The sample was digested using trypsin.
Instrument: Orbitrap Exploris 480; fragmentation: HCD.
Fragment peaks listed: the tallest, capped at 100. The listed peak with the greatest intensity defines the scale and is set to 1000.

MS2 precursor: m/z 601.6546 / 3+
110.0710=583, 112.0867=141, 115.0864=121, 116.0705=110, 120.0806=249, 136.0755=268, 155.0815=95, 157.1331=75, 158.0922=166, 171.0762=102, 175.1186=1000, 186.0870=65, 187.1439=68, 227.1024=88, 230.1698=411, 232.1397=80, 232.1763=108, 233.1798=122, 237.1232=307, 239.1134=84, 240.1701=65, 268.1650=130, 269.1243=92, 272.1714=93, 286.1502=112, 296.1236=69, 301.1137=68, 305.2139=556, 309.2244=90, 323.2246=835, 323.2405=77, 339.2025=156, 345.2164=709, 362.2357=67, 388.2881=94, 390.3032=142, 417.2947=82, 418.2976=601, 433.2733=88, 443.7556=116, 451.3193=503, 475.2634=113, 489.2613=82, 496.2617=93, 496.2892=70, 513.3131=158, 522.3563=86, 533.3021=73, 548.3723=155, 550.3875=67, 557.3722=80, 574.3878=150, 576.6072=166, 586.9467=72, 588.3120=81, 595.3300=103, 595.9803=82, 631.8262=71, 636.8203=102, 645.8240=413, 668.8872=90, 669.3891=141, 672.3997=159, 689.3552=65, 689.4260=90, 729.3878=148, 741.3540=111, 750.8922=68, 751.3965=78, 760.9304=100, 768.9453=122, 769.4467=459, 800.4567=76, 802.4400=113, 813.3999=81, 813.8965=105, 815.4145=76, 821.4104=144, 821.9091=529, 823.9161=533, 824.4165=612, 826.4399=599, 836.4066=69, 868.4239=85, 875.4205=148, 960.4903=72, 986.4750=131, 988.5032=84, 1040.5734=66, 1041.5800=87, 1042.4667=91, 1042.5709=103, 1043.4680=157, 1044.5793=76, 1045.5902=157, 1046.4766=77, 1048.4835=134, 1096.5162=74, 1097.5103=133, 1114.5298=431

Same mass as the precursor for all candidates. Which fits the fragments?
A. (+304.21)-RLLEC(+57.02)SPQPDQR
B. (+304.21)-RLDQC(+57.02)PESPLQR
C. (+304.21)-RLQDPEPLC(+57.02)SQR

B, that is, (+304.21)-RLDQC(+57.02)PESPLQR.

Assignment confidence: 99%
Ions assigned: 175.1186 -> y1 | 345.2164 -> b3^2 | 826.4399 -> y7 | 305.2139 -> cleaved tag | 1114.5298 -> y9 | 645.8240 -> b8^2 | 158.0922 -> y1-NH3 | 672.3997 -> b3-NH3 | 513.3131 -> y4 | 339.2025 -> internal PLQ | 729.3878 -> y6 | 112.0867 -> imm R-NH3 | 1097.5103 -> y9-NH3 | 986.4750 -> y8 | 286.1502 -> y2-NH3 | 636.8203 -> b8-H2O^2 | 689.4260 -> b3 | 489.2613 -> b5^2 | 595.9803 -> precursor-NH3^3 | 557.3722 -> b2-NH3 | 751.3965 -> b10^2 M+1 | 800.4567 -> b4-NH3 | 1096.5162 -> y9-H2O | 960.4903 -> b5-NH3 | 496.2892 -> y4-NH3 | 750.8922 -> b10^2